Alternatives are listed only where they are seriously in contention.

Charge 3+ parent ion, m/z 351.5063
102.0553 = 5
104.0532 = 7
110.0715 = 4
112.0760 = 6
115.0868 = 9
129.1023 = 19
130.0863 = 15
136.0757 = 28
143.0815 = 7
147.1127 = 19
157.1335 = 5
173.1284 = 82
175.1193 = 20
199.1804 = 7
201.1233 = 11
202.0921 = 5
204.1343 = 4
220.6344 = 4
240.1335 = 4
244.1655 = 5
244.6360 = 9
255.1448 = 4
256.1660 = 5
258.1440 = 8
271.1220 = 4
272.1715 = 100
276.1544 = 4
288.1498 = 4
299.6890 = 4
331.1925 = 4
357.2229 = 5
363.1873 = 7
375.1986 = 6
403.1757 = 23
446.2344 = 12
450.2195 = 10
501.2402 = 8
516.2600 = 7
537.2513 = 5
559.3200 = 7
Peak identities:
y1	147.1127
y2	276.1544
y3	363.1873
y4	450.2195
y5	537.2513
b2	288.1498
b3	403.1757
b3 2+	202.0921
b4	516.2600
y1-H2O	129.1023
y1-NH3	130.0863
y2-H2O	258.1440
b2-NH3	271.1220
Imm-E	102.0553
Imm-M	104.0532
Proposed sequence: MRDLSSSEK 0.99
Mods: none | Calculated monoisotopic mass: 1051.4968 Da | Error: +0.2 ppm | Matched intensity: 28% | Cleavages seen: 7 of 8 | Species: Homo sapiens | Residues the ladder does not order: M1-R2

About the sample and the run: The sample derives from Homo sapiens. The sample was digested using trypsin. Fragmented using HCD.